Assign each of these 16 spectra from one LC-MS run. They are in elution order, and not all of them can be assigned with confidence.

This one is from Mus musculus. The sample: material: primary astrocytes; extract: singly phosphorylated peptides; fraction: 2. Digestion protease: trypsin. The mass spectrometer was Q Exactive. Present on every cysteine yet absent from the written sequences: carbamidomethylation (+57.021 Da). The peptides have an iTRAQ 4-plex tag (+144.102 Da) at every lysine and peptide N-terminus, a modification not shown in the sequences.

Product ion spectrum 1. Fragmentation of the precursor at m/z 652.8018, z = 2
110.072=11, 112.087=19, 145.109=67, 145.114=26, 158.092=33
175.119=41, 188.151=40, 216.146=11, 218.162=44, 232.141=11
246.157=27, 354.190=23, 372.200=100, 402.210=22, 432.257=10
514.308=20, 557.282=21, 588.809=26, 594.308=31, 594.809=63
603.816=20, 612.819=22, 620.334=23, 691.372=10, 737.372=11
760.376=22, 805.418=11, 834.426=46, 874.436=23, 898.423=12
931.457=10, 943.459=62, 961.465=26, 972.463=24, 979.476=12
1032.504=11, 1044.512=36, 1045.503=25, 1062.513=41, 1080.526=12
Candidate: TSS[Phospho]NASTISGR - 98%
Ions assigned: [(112.09, "immonium R-NH3"), (145.11, "tag ion"), (158.09, "y1-NH3"), (175.12, "y1"), (218.16, "a1"), (232.14, "y2"), (246.16, "b1"), (402.21, "b3-H3PO4"), (432.26, "y4"), (603.82, "p-H3PO4++"), (620.33, "y6"), (691.37, "y7"), (805.42, "y8"), (874.44, "y9-H3PO4"), (961.47, "y10-H3PO4"), (1032.50, "b10-H3PO4")]

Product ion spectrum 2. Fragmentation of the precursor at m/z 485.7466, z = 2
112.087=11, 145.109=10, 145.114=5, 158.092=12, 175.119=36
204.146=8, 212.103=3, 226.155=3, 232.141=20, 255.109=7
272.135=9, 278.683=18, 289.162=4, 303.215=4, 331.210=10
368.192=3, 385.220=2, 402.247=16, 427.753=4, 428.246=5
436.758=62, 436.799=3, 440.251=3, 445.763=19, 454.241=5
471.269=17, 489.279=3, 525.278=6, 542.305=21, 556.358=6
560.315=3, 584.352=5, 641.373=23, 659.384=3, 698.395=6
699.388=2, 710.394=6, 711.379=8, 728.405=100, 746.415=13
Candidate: SVAS[Phospho]LNR - 98%
Ions assigned: [(112.09, "immonium R-NH3"), (145.11, "tag ion"), (158.09, "y1-NH3"), (175.12, "y1"), (204.15, "a1"), (232.14, "b1"), (272.14, "y2-NH3"), (289.16, "y2"), (303.22, "a2"), (331.21, "b2"), (385.22, "y3-NH3"), (402.25, "b3"), (436.76, "p-H3PO4++"), (471.27, "b4-H3PO4"), (542.31, "y5-H3PO4"), (584.35, "b5-H3PO4"), (641.37, "y6-H3PO4"), (698.40, "b6-H3PO4")]

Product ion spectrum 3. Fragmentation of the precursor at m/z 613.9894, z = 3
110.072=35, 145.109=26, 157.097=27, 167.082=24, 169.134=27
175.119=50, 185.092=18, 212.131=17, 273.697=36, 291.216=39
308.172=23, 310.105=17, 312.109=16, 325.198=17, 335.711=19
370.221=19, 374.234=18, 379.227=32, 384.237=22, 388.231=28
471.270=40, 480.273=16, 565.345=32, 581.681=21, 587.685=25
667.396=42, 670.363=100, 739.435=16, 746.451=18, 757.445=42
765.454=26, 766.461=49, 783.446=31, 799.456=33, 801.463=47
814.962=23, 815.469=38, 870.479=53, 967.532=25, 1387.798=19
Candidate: KSPSSPSLGS[Phospho]LQQR - 85%
Ions assigned: [(145.11, "tag ion"), (175.12, "y1"), (335.71, "b4-H2O++"), (379.23, "b5-H2O++"), (388.23, "b5++"), (471.27, "b7-H2O++"), (480.27, "b7++"), (670.36, "y6-H3PO4"), (757.45, "b5-H2O"), (783.45, "y7-H3PO4"), (870.48, "y8-H3PO4"), (967.53, "y9-H3PO4")]

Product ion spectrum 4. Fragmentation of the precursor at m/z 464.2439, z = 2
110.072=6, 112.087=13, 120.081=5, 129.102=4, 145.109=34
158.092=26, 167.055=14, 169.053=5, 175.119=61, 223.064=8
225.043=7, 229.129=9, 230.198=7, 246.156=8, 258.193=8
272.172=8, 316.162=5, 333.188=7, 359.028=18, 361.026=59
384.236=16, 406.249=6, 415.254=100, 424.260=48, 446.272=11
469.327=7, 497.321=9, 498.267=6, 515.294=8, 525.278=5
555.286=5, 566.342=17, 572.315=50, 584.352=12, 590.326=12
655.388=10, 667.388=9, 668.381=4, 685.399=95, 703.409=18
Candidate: LGS[Phospho]LSAR - 99%
Ions assigned: [(112.09, "immonium R-NH3"), (145.11, "tag ion"), (158.09, "y1-NH3"), (175.12, "y1"), (229.13, "y2-NH3"), (230.20, "a1"), (246.16, "y2"), (258.19, "b1"), (316.16, "y3-NH3"), (333.19, "y3"), (384.24, "b3-H3PO4"), (415.25, "p-H3PO4++"), (446.27, "y4"), (497.32, "b4-H3PO4"), (515.29, "y5-H3PO4"), (572.32, "y6-H3PO4"), (584.35, "b5-H3PO4"), (655.39, "b6-H3PO4")]

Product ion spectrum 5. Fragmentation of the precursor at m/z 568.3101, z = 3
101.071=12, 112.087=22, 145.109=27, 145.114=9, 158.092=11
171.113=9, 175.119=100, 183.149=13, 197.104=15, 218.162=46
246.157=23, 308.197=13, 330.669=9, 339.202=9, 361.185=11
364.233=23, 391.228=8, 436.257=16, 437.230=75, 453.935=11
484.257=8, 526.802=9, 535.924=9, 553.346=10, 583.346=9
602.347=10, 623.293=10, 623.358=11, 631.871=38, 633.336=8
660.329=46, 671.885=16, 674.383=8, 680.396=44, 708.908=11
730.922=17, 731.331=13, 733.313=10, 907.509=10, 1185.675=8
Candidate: TPPLQQS[Phospho]PSVIRR - 95%
Ions assigned: [(101.07, "immonium Q"), (112.09, "immonium R-NH3"), (145.11, "tag ion"), (158.09, "y1-NH3"), (175.12, "y1"), (218.16, "a1"), (246.16, "b1"), (308.20, "int(PPL)"), (339.20, "int(PLQ)"), (364.23, "y6++"), (436.26, "int(PPLQ)"), (526.80, "y9-H3PO4++"), (553.35, "b4"), (583.35, "y10-H3PO4++"), (631.87, "y11-H3PO4++"), (680.40, "y12-H3PO4++")]

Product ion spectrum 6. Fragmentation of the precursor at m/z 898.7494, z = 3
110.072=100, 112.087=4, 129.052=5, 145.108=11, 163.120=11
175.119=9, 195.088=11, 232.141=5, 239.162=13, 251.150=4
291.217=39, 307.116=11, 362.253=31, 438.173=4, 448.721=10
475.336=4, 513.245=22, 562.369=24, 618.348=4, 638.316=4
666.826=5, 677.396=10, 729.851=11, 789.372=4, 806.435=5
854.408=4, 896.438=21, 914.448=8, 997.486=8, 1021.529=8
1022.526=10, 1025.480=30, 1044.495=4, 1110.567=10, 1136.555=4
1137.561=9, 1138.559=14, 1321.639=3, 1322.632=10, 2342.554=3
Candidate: RTFS[Phospho]YDEIHGQDSGAEDSIAK - 70%; RT[Phospho]FSYDEIHGQDSGAEDSIAK - 30%
Ions assigned, taking the likeliest candidate: [(110.07, "immonium H"), (112.09, "immonium R-NH3"), (145.11, "tag ion"), (195.09, "int(HG)"), (251.15, "int(IH)"), (291.22, "y1"), (362.25, "y2"), (438.17, "int(HGQD)"), (448.72, "b6-H3PO4++"), (475.34, "y3"), (513.25, "b7-H3PO4++"), (562.37, "y4"), (618.35, "b4-H3PO4"), (638.32, "b9-H3PO4++"), (666.83, "b10-H3PO4++"), (677.40, "y5"), (729.85, "y13++"), (806.44, "y6"), (896.44, "b6-H3PO4"), (1021.53, "y9"), (1022.53, "y9 13C"), (1025.48, "b7-H3PO4"), (1136.56, "y10"), (1138.56, "b8-H3PO4"), (1321.64, "y12")]

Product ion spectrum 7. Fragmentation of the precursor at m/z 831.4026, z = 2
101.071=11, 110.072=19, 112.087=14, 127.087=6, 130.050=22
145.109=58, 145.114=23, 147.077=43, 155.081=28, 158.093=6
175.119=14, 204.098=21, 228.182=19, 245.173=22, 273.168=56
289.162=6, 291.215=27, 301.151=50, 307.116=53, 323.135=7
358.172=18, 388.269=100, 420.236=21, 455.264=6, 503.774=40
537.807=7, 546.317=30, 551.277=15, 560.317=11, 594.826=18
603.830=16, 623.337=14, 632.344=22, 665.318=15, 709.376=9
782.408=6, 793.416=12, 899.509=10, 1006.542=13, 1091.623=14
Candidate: QFMNKS[Phospho]LSGPGQ - 98%
Ions assigned: [(101.07, "immonium Q"), (127.09, "int(GP-CO)"), (130.05, "y1-NH3"), (145.11, "tag ion"), (147.08, "y1"), (155.08, "int(GP)"), (204.10, "y2"), (245.17, "a1"), (273.17, "b1"), (301.15, "y3"), (358.17, "y4"), (420.24, "b2"), (503.77, "b6-H3PO4++"), (551.28, "b3"), (560.32, "b7-H3PO4++"), (603.83, "b8-H3PO4++"), (632.34, "b9-H3PO4++"), (665.32, "b4"), (709.38, "b11-H3PO4++"), (782.41, "p-H3PO4++"), (899.51, "y8-H3PO4"), (1006.54, "b6-H3PO4")]

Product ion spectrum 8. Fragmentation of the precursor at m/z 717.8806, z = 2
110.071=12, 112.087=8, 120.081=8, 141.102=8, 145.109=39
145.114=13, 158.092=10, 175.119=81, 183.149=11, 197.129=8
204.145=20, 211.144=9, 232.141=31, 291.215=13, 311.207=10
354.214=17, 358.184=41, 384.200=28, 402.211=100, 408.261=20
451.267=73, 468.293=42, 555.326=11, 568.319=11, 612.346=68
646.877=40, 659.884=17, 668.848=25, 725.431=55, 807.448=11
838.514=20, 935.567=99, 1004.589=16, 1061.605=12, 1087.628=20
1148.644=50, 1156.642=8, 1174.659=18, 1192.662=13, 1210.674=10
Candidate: STS[Phospho]PIIGSPPVR - 99%
Ions assigned: [(112.09, "immonium R-NH3"), (145.11, "tag ion"), (158.09, "y1-NH3"), (175.12, "y1"), (183.15, "int(PI-CO)"), (197.13, "int(PV)"), (204.15, "a1"), (211.14, "int(PI)"), (232.14, "b1"), (354.21, "y3-NH3"), (402.21, "b3-H3PO4"), (451.27, "y4-NH3"), (468.29, "y4"), (555.33, "y5"), (612.35, "y6"), (725.43, "y7"), (838.51, "y8"), (935.57, "y9"), (1004.59, "y10-H3PO4")]

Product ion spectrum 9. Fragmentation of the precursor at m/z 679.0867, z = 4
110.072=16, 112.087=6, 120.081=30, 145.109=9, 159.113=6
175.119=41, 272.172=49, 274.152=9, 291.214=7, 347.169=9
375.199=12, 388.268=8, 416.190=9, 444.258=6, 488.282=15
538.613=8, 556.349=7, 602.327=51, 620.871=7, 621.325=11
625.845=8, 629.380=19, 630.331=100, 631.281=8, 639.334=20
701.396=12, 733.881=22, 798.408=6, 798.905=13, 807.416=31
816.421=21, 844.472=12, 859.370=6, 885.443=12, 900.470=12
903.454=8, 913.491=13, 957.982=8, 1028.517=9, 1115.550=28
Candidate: ETLNVDSVFSESEKRQHS[Phospho]PR - 85%; ETLNVDSVFSES[Phospho]EKRQHSPR - 10%
Ions assigned, taking the likeliest candidate: [(110.07, "immonium H"), (112.09, "immonium R-NH3"), (120.08, "immonium F"), (145.11, "tag ion"), (175.12, "y1"), (272.17, "y2"), (274.15, "b1"), (375.20, "b2"), (488.28, "b3"), (602.33, "b4"), (625.85, "y9-H3PO4++"), (701.40, "b5"), (733.88, "y11-H3PO4++"), (798.41, "b6-H2O"), (807.42, "y12-H3PO4++"), (816.42, "b6"), (885.44, "b7-H2O"), (900.47, "y14-H3PO4++"), (903.45, "b7"), (957.98, "y15-H3PO4++"), (1115.55, "y7-NH3")]

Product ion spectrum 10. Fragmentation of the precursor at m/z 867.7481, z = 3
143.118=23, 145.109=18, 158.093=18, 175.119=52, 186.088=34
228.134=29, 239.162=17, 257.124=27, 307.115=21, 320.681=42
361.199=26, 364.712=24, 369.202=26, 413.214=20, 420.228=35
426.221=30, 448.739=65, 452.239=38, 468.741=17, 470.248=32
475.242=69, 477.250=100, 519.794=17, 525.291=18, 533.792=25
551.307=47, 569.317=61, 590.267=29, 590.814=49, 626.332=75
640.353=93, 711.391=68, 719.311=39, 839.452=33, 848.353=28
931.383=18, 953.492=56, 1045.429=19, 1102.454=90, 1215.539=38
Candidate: SHTVAAQGGINAALGNM[Oxidation]EEDNWR - 99%
Ions assigned: [(145.11, "tag ion"), (158.09, "y1-NH3"), (175.12, "y1"), (186.09, "int(QG)"), (228.13, "int(IN)"), (257.12, "int(AQG)"), (320.68, "b5++"), (361.20, "y2"), (369.20, "b2"), (420.23, "b7++"), (448.74, "b8++"), (452.24, "b3-H2O"), (468.74, "b9-NH3++"), (470.25, "b3"), (475.24, "y3"), (477.25, "b9++"), (533.79, "b10++"), (551.31, "b4-H2O"), (569.32, "b4"), (590.27, "y4"), (590.81, "b11++"), (626.33, "b12++"), (640.35, "b5"), (711.39, "b6"), (719.31, "y5"), (839.45, "b7"), (848.35, "y6"), (953.49, "b9"), (1045.43, "y8-CH4SO"), (1102.45, "y9-CH4SO"), (1215.54, "y10-CH4SO")]

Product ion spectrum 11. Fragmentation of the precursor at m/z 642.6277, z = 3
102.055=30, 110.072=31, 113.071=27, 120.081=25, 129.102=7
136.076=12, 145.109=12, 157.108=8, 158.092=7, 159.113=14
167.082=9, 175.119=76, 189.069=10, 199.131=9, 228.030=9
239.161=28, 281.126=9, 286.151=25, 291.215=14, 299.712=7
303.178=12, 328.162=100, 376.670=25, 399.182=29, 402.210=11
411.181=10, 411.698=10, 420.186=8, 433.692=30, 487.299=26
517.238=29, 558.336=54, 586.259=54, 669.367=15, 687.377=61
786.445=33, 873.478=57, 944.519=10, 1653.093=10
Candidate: EAGDS[Phospho]PNSASVEAALQR - 98%
Ions assigned: [(102.06, "immonium E"), (145.11, "tag ion"), (157.11, "y1-H2O"), (158.09, "y1-NH3"), (175.12, "y1"), (286.15, "y2-NH3"), (303.18, "y2"), (402.21, "b3"), (487.30, "y4"), (517.24, "b4"), (558.34, "y5"), (586.26, "b5-H3PO4"), (669.37, "y6-H2O"), (687.38, "y6"), (786.45, "y7"), (873.48, "y8"), (944.52, "y9")]

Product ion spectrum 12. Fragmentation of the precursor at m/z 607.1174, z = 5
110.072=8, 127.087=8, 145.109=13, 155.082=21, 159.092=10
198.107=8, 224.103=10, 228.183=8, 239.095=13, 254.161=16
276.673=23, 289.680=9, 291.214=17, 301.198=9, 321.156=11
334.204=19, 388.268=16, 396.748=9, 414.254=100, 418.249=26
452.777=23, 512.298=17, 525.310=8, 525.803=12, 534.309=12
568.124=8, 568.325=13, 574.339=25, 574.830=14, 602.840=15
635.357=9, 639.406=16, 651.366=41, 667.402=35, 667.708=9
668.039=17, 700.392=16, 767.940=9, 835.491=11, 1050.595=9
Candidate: RPTPAVS[Phospho]PGSWKPGPPGS[Phospho]PRPWK - 90%
Ions assigned: [(127.09, "int(PG-CO)"), (145.11, "tag ion"), (155.08, "int(PG)"), (159.09, "immonium W"), (254.16, "int(PR)"), (289.68, "b4-H2O++"), (291.21, "y1"), (334.20, "b5++"), (414.25, "y5++"), (418.25, "b7-H3PO4++"), (525.80, "y8-H3PO4++"), (602.84, "y10-H3PO4++"), (639.41, "a5"), (651.37, "y11-H3PO4++"), (667.40, "b5"), (700.39, "int(PGSWK)"), (767.94, "b12-H3PO4++"), (835.49, "b7-H3PO4"), (1050.60, "y8-H3PO4")]

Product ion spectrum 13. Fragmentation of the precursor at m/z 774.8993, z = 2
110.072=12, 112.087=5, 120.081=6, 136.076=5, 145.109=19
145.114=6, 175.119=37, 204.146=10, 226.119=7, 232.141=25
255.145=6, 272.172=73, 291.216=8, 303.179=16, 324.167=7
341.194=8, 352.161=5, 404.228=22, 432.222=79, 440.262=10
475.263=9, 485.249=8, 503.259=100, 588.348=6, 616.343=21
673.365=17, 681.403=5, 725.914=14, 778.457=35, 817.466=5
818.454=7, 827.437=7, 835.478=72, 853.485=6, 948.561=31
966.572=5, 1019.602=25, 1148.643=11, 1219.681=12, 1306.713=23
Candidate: SAEALGPGALVS[Phospho]PR - 99%
Ions assigned: [(112.09, "immonium R-NH3"), (145.11, "tag ion"), (175.12, "y1"), (204.15, "a1"), (226.12, "int(PGA)"), (232.14, "b1"), (255.15, "y2-NH3"), (272.17, "y2"), (303.18, "b2"), (341.19, "y3-H3PO4"), (404.23, "a3"), (432.22, "b3"), (440.26, "y4-H3PO4"), (475.26, "a4"), (485.25, "b4-H2O"), (503.26, "b4"), (588.35, "a5"), (616.34, "b5"), (673.37, "b6"), (681.40, "y7-H3PO4"), (725.91, "p-H3PO4++"), (778.46, "y8-H3PO4"), (827.44, "b8"), (835.48, "y9-H3PO4"), (948.56, "y10-H3PO4"), (1019.60, "y11-H3PO4"), (1148.64, "y12-H3PO4"), (1219.68, "y13-H3PO4")]

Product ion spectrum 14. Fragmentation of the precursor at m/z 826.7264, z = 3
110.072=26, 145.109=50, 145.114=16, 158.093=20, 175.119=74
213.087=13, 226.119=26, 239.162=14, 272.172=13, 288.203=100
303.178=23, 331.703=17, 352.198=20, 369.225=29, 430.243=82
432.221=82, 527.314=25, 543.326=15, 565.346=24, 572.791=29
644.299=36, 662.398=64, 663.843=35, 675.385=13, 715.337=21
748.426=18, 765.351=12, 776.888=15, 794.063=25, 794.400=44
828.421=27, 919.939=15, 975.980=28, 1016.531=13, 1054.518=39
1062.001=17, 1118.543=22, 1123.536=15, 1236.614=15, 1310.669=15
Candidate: LGDLGEGSRDLS[Phospho]PELAPDEGAR - 99%
Ions assigned: [(145.11, "tag ion"), (158.09, "y1-NH3"), (175.12, "y1"), (213.09, "int(PD)"), (303.18, "y3"), (430.24, "b3"), (432.22, "y4"), (543.33, "b4"), (572.79, "b10++"), (644.30, "y6"), (663.84, "b12-H3PO4++"), (715.34, "y7"), (776.89, "b14-H3PO4++"), (794.06, "p-H3PO4+++"), (794.40, "p-H3PO4+++ 13C"), (828.42, "y8"), (975.98, "y19-H3PO4++"), (1054.52, "y10"), (1062.00, "y21-H3PO4++"), (1123.54, "y11-H3PO4"), (1236.61, "y12-H3PO4")]

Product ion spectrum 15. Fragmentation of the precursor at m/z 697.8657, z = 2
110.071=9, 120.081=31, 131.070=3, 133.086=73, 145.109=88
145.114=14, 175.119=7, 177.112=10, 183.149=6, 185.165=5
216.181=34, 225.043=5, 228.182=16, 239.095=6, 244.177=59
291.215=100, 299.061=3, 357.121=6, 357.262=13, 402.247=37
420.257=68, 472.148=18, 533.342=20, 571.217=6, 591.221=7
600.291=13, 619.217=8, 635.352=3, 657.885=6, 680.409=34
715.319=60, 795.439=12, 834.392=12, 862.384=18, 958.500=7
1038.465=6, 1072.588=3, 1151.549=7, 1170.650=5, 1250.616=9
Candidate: VIY[Phospho]DFIEK - 99%
Ions assigned: [(120.08, "immonium F"), (145.11, "tag ion"), (216.18, "a1"), (244.18, "b1"), (291.22, "y1"), (357.12, "int(IY[Phospho])"), (357.26, "b2"), (402.25, "y2-H2O"), (420.26, "y2"), (472.15, "int(IY[Phospho]D)"), (533.34, "y3"), (600.29, "b3"), (619.22, "int(IY[Phospho]DF)"), (680.41, "y4"), (715.32, "b4"), (795.44, "y5"), (834.39, "a5"), (862.38, "b5"), (1038.47, "y6"), (1151.55, "y7")]

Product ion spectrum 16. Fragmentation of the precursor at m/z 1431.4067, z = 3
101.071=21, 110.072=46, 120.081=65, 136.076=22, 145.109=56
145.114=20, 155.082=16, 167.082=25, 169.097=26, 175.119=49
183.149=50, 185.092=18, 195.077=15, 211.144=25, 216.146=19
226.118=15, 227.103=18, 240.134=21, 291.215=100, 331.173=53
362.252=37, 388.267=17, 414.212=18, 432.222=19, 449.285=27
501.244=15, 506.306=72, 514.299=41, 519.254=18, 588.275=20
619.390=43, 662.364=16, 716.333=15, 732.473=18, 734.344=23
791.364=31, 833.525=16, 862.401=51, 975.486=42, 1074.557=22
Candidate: ADTSSQGALVFLSKDYEIENQNPLAS[Phospho]PTNTLLGSAK - 60%; ADTSSQGALVFLSKDYEIENQNPLASPT[Phospho]NTLLGSAK - 20%
Ions assigned, taking the likeliest candidate: [(101.07, "immonium Q"), (120.08, "immonium F"), (136.08, "immonium Y"), (145.11, "tag ion"), (183.15, "int(PL-CO)"), (211.14, "int(PL)"), (216.15, "b1"), (291.22, "y1"), (331.17, "b2"), (362.25, "y2"), (414.21, "b3-H2O"), (432.22, "b3"), (449.29, "y3"), (501.24, "b4-H2O"), (506.31, "y4"), (519.25, "b4"), (588.28, "b5-H2O"), (619.39, "y5"), (716.33, "b6-H2O"), (732.47, "y6"), (734.34, "b6"), (791.36, "b7"), (833.53, "y7"), (862.40, "b8"), (975.49, "b9"), (1074.56, "b10")]